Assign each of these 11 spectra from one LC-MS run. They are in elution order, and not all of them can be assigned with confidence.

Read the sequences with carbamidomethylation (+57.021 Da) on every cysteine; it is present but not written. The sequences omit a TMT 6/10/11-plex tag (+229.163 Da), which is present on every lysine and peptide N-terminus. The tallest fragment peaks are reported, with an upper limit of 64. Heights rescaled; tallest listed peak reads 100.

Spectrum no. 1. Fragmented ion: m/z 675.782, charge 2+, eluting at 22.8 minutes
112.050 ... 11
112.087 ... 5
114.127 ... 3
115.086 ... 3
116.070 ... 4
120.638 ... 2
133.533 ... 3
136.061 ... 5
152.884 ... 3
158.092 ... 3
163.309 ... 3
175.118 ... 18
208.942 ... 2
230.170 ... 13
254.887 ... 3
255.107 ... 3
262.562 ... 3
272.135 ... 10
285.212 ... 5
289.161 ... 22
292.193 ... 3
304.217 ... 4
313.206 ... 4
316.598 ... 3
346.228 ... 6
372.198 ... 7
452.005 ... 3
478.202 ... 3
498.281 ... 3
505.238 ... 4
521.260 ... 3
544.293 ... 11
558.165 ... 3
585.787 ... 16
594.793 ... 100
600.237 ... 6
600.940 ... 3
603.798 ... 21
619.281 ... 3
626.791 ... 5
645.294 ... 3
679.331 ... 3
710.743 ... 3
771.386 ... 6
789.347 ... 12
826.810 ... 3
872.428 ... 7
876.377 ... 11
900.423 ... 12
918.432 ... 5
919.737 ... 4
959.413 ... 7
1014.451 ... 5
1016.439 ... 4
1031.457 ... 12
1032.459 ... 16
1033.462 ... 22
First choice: M(ox)SGSAS(ph)SENR
Confidence: 90%
Also possible: M(ox)SGSASS(ph)ENR [5%]
Formula: C45[13C]4H85N15[15N]O24PS | Monoisotopic mass: 1349.5486 Da | Bond coverage: 5 of 9 | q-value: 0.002
Assignments (first sequence):
112.087 R-NH3 immonium
158.092 y1-NH3
175.118 y1
230.170 tag ion
272.135 y2-NH3
289.161 y2
505.238 y4
521.260 b3
544.293 b4-CH4SO
626.791 precursor-H3PO4²⁺
645.294 y6-H3PO4
679.331 b5
789.347 y8-H3PO4
876.377 y9-H3PO4

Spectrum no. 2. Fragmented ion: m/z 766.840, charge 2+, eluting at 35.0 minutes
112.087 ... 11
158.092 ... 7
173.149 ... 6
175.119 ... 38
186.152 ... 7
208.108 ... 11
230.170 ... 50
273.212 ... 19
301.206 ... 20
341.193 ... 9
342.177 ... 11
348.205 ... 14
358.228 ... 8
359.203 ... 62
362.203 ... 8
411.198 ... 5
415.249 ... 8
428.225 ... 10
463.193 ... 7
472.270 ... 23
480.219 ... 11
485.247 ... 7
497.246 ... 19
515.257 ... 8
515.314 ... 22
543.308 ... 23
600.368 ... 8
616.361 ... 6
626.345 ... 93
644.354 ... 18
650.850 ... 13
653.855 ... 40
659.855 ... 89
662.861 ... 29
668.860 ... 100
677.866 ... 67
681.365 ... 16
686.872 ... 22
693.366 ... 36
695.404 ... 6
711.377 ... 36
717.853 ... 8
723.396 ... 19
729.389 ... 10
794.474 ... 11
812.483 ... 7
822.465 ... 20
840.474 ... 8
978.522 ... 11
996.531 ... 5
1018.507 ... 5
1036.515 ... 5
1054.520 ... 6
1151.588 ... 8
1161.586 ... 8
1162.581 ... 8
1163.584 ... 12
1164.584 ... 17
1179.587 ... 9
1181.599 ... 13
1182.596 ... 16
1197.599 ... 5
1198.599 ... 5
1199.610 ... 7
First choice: AGGGAT(ph)PVSS(ph)PSR
Confidence: 95%
Formula: C54[13C]4H100N17[15N]O26P2 | Monoisotopic mass: 1531.6636 Da | Bond coverage: 7 of 12
Assignments:
112.087 R-NH3 immonium
158.092 y1-NH3
175.119 y1
230.170 tag ion
273.212 a1
301.206 b1
341.193 y3-H2O
342.177 y3-NH3
358.228 b2
359.203 y3
415.249 b3
428.225 y4-H3PO4
472.270 b4
515.257 y5-H3PO4
515.314 a5
543.308 b5
626.345 b6-H3PO4
711.377 y7-H3PO4
717.853 precursor-H3PO4²⁺
723.396 b7-H3PO4
822.465 b8-H3PO4

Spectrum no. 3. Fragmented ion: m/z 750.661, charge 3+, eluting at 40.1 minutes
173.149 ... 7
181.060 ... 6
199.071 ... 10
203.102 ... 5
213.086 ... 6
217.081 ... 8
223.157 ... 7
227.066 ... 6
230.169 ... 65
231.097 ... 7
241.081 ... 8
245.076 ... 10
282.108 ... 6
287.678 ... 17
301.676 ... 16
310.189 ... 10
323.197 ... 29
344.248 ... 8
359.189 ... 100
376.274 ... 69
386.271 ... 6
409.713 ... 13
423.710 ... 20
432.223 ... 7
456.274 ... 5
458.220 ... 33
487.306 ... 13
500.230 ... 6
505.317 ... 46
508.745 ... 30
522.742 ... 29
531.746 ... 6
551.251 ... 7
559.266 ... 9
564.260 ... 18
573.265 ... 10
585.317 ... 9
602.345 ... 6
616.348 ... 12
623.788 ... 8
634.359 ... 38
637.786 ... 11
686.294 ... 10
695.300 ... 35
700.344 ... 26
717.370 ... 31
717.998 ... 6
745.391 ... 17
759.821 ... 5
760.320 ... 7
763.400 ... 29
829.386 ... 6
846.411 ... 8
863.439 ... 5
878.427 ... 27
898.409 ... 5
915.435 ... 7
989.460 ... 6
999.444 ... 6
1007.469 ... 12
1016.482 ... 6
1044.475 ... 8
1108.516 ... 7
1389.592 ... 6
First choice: RSEDES(ph)ETEDEEEK
Confidence: 99%
Formula: C81[13C]8H143N20[15N]2O43P | Monoisotopic mass: 2248.9626 Da | Bond coverage: 11 of 13
Assignments:
199.071 int SE-H2O
203.102 int ET-CO
213.086 int ET-H2O
217.081 int SE
227.066 int ED-H2O
230.169 tag ion
231.097 int ET
245.076 int ED
301.676 b3²⁺
359.189 b4²⁺
376.274 y1
386.271 b1
423.710 b5²⁺
456.274 b2-NH3
458.220 b6-H3PO4²⁺
487.306 y2-H2O
505.317 y2
522.742 b7-H3PO4²⁺
573.265 b8-H3PO4²⁺
585.317 b3-NH3
602.345 b3
616.348 y3-H2O
634.359 y3
637.786 b9-H3PO4²⁺
695.300 b10-H3PO4²⁺
700.344 b4-NH3
717.370 b4
717.998 precursor-H3PO4³⁺
745.391 y4-H2O
759.821 b11-H3PO4²⁺
760.320 b11-H3PO4²⁺ M+1
763.400 y4
829.386 b5-NH3
846.411 b5
878.427 y5
915.435 b6-H3PO4
989.460 y6-H2O
1007.469 y6
1044.475 b7-H3PO4
1108.516 y7
1389.592 b10-H3PO4

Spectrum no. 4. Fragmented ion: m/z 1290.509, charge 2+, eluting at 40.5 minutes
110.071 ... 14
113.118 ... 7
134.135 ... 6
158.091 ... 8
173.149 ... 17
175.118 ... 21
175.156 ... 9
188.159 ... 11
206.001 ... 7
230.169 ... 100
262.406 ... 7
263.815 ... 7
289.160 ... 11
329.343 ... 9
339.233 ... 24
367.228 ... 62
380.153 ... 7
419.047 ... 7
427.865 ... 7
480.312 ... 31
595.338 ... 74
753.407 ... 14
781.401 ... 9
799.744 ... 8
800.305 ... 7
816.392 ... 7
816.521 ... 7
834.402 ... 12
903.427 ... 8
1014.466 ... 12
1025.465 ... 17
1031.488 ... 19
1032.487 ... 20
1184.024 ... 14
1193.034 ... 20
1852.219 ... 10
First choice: HLDGEEDGS(ph)SDQS(ph)QASGTTGGR
Confidence: 25%
Also possible: HLDGEEDGSS(ph)DQS(ph)QASGTTGGR [15%]; HLDGEEDGS(ph)SDQSQAS(ph)GTTGGR [10%]; HLDGEEDGS(ph)SDQSQASGTT(ph)GGR [10%]; something else [40%]
Assignments (first sequence):
110.071 H immonium
158.091 y1-NH3
175.118 y1
230.169 tag ion
289.160 y3
339.233 a1
367.228 b1
480.312 b2
595.338 b3
753.407 a5
781.401 b5
816.392 y9-H2O
834.402 y9
903.427 y10-H3PO4
1025.465 b7
1031.488 y11-H3PO4
1032.487 y11-H3PO4 M+1

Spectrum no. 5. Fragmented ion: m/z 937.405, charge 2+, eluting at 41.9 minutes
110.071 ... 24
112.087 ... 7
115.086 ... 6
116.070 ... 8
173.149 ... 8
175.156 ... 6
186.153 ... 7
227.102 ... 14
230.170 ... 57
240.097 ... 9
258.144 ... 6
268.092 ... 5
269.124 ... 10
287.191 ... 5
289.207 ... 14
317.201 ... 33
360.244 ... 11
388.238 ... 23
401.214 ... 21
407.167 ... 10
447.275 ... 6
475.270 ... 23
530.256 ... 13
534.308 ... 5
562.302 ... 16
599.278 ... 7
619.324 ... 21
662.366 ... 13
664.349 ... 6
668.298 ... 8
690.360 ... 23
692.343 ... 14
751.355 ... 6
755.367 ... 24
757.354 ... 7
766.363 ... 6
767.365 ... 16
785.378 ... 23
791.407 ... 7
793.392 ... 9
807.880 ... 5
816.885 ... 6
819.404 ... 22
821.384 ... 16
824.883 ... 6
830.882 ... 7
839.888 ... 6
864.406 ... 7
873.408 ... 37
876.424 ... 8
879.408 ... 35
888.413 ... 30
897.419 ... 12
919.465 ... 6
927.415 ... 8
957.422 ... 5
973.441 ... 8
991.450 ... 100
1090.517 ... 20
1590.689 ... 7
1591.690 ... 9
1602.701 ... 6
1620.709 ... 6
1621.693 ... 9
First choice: SASSGAEGDVSS(ph)EREP
Confidence: 90%
Also possible: SASSGAEGDVS(ph)SEREP [5%]
Formula: C68[13C]4H118N20[15N]O35P | Monoisotopic mass: 1872.7941 Da | Bond coverage: 13 of 15 | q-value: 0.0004
Assignments (first sequence):
112.087 R-NH3 immonium
116.070 y1
227.102 y2-H2O
230.170 tag ion
289.207 a1
317.201 b1
360.244 a2
388.238 b2
401.214 y3
447.275 a3
475.270 b3
530.256 y4
534.308 a4
562.302 b4
599.278 y5-H3PO4
619.324 b5
662.366 a6
690.360 b6
766.363 b14-H3PO4²⁺
785.378 y7-H3PO4
791.407 a7
819.404 b7
830.882 b15-H3PO4²⁺
876.424 b8
888.413 precursor-H3PO4²⁺
957.422 y9-H3PO4
973.441 b9-H2O
991.450 b9
1090.517 b10

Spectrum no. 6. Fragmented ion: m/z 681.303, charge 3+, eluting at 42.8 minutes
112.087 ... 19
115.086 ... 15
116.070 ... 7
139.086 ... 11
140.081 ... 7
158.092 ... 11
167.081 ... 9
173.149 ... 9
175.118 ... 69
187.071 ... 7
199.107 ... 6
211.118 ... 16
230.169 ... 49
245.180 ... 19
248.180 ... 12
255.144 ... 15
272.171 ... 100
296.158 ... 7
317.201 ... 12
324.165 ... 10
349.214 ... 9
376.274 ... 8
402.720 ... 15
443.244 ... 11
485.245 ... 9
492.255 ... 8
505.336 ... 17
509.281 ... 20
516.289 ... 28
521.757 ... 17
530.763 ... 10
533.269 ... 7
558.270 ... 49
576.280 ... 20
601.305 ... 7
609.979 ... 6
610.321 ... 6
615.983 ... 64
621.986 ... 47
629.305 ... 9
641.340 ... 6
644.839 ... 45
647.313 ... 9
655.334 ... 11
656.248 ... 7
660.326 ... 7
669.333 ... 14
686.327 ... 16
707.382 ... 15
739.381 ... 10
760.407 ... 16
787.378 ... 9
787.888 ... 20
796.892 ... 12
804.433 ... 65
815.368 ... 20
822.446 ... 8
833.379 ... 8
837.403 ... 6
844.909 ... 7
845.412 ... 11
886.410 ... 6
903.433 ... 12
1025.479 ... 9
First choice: SGS(ph)DAGEARPPTPAS(ph)PR
Confidence: 90%
Also possible: S(ph)GSDAGEARPPTPAS(ph)PR [10%]
Formula: C75[13C]4H131N24[15N]O34P2 | Monoisotopic mass: 2040.8870 Da | Bond coverage: 4 of 16
Assignments (first sequence):
112.087 R-NH3 immonium
158.092 y1-NH3
175.118 y1
187.071 int DA
199.107 int PT
230.169 tag ion
255.144 y2-NH3
272.171 y2
296.158 int PPT
317.201 b1
402.720 y8-H3PO4²⁺
443.244 b3-H3PO4
509.281 y5-H3PO4
516.289 y10-H3PO4²⁺
521.757 b9-H3PO4²⁺
558.270 b4-H3PO4
610.321 y6-H3PO4
629.305 b5-H3PO4
644.839 y13-H3PO4²⁺
656.248 b4
669.333 b12-H3PO4²⁺
686.327 b6-H3PO4
707.382 y7-H3PO4
804.433 y8-H3PO4
815.368 b7-H3PO4
886.410 b8-H3PO4

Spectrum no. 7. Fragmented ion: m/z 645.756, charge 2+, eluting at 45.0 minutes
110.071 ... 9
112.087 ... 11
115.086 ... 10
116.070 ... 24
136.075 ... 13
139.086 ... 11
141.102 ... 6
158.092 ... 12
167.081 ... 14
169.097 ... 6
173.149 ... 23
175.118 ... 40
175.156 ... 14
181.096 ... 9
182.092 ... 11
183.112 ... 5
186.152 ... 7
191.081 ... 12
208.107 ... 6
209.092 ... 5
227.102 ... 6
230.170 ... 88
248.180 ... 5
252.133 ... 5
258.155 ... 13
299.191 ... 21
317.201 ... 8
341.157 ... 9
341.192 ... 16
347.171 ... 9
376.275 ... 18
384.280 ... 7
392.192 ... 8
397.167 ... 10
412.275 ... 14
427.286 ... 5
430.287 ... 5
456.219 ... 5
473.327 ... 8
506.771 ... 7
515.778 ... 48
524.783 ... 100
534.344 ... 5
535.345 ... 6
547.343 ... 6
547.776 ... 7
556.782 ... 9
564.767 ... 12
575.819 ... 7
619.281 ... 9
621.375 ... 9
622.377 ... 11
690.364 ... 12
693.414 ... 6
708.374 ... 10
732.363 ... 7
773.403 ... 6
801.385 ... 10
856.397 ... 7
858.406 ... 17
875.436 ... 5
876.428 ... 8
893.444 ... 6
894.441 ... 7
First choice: S(ph)IYDT(ph)M(ox)R
Confidence: 70%
Also possible: S(ph)IY(ph)DTM(ox)R [10%]; SIY(ph)DT(ph)M(ox)R [10%]
Assignments (first sequence):
112.087 R-NH3 immonium
136.075 Y immonium
158.092 y1-NH3
175.118 y1
230.170 tag ion
258.155 y2-CH4SO
397.167 b1
412.275 b2-H3PO4
690.364 b4-H3PO4

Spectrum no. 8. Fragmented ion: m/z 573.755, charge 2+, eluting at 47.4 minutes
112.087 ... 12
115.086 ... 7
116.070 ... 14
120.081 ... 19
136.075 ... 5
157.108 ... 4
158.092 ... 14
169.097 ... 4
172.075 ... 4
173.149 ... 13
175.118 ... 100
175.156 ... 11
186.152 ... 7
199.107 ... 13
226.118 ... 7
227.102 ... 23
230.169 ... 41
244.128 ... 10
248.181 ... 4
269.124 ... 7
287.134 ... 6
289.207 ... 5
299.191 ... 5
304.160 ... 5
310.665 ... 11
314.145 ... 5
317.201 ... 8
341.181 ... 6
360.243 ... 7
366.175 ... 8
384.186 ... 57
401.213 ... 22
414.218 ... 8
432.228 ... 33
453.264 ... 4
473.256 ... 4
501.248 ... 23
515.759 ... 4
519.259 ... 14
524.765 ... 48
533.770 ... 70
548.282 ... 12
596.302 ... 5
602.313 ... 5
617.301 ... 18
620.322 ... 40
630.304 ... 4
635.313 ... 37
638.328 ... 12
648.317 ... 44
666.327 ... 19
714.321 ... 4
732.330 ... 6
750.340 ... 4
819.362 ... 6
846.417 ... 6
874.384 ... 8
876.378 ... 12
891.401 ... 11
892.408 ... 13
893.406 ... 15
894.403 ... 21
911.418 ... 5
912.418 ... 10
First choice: SDS(ph)FPER
Confidence: 95%
Also possible: S(ph)DSFPER [5%]
Formula: C43[13C]4H73N11[15N]O19P | Monoisotopic mass: 1145.4957 Da | Bond coverage: 6 of 6
Assignments (first sequence):
112.087 R-NH3 immonium
120.081 F immonium
157.108 y1-H2O
158.092 y1-NH3
175.118 y1
199.107 int PE-CO
227.102 int PE
230.169 tag ion
287.134 y2-NH3
289.207 a1
304.160 y2
317.201 b1
384.186 y3-NH3
401.213 y3
414.218 b2-H2O
432.228 b2
501.248 b3-H3PO4
524.765 precursor-H3PO4²⁺
548.282 y4
617.301 y5-H3PO4
648.317 b4-H3PO4
732.330 y6-H3PO4

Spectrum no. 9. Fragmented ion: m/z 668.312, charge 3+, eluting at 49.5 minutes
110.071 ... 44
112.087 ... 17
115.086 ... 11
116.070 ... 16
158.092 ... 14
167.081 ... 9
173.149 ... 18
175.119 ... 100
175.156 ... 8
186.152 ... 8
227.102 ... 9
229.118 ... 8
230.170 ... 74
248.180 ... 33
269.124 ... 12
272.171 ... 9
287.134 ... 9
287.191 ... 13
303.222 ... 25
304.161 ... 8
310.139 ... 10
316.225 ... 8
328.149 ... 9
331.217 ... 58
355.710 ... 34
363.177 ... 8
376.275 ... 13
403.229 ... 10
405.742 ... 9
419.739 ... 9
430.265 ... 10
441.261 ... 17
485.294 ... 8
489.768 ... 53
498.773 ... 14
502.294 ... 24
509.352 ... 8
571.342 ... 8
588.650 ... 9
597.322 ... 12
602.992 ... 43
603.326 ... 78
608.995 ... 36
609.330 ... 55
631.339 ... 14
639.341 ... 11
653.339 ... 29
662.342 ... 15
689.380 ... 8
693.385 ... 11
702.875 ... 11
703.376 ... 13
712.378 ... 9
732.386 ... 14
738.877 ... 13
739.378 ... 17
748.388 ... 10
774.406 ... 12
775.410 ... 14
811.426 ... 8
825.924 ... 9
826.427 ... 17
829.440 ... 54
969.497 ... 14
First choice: TPGS(ph)RQAS(ph)PTEVVER
Confidence: 98%
Formula: C74[13C]4H134N23[15N]O33P2 | Monoisotopic mass: 2001.9125 Da | Bond coverage: 9 of 14 | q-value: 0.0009
Assignments:
112.087 R-NH3 immonium
158.092 y1-NH3
175.119 y1
230.170 tag ion
287.134 y2-NH3
303.222 a1
304.161 y2
310.139 int PTE-H2O
328.149 int PTE
331.217 b1
355.710 b5-H3PO4²⁺
403.229 y3
419.739 b6-H3PO4²⁺
485.294 b3
502.294 y4
631.339 y5
732.386 y6
811.426 y7-H2O
829.440 y7
969.497 y9-H3PO4

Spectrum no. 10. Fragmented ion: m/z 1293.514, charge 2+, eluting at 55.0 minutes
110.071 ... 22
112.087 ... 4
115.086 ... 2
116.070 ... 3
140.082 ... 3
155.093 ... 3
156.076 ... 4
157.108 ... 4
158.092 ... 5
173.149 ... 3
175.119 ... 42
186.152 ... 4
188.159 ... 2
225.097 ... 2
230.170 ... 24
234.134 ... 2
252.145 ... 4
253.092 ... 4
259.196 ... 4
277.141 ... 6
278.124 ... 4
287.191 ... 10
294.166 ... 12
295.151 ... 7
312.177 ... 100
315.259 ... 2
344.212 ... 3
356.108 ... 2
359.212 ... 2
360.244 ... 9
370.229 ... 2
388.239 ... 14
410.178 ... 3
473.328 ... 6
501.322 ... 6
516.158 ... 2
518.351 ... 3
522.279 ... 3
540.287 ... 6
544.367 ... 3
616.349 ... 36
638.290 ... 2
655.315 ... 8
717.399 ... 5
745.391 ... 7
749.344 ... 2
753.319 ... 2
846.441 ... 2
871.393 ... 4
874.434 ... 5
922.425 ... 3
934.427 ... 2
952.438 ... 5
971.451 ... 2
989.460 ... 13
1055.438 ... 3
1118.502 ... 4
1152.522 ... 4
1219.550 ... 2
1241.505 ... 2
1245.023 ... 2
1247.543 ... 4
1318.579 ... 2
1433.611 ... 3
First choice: GTLDEEDEEADS(ph)DTDDIDHR
Confidence: 98%
Formula: C96[13C]4H154N26[15N]O51P | Monoisotopic mass: 2585.0129 Da | Bond coverage: 16 of 19 | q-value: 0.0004
Assignments:
110.071 H immonium
112.087 R-NH3 immonium
157.108 y1-H2O
158.092 y1-NH3
175.119 y1
225.097 int DH-CO
230.170 tag ion
253.092 int DH
259.196 a1
287.191 b1
294.166 y2-H2O
295.151 y2-NH3
312.177 y2
360.244 a2
370.229 b2-H2O
388.239 b2
410.178 y3-NH3
473.328 a3
501.322 b3
522.279 y4-H2O
540.287 y4
616.349 b4
638.290 y5-NH3
655.315 y5
717.399 a5
745.391 b5
753.319 y6-NH3
846.441 a6
871.393 y7
874.434 b6
971.451 b7-H2O
989.460 b7
1055.438 y9-H3PO4
1118.502 b8
1219.550 a9
1241.505 y11-H3PO4
1247.543 b9
1318.579 b10
1433.611 b11

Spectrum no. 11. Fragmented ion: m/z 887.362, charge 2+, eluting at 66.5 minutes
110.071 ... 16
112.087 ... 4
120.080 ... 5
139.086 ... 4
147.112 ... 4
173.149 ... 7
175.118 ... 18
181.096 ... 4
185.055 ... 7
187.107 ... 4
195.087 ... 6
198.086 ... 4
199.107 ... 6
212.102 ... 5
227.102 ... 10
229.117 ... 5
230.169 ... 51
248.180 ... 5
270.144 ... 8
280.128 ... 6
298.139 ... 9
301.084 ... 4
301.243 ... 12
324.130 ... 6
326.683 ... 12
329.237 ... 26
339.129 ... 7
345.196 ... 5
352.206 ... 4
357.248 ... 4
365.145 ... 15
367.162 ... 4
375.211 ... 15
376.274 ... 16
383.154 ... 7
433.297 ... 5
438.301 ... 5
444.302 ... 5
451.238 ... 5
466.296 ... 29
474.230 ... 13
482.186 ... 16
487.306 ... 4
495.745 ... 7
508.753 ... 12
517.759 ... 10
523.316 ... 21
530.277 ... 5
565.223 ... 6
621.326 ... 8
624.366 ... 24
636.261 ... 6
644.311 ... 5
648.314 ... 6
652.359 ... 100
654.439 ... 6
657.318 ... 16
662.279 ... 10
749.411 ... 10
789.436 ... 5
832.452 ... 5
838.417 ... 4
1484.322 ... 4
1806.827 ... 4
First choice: VHGEPT(ph)SDLS(ph)DID
Confidence: 50%
Also possible: VHGEPTS(ph)DLS(ph)DID [45%]
Assignments (first sequence):
110.071 H immonium
229.117 y2-H2O
230.169 tag ion
301.243 a1
324.130 int HGE
329.237 b1
438.301 a2
466.296 b2
517.759 b8-H3PO4²⁺
523.316 b3
624.366 a4
652.359 b4
749.411 b5
832.452 b6-H3PO4

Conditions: Material from Homo sapiens was analysed. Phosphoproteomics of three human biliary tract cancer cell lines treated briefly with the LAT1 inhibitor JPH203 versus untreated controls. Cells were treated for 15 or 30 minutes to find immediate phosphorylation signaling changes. Conditions of this sample: material: biliary tract cancer cells; strain: KKU-100; time: 15 min; extract: Fe(III)-IMAC phosphopeptide enrichment. The enzyme used for digestion was trypsin. The instrument was Q Exactive.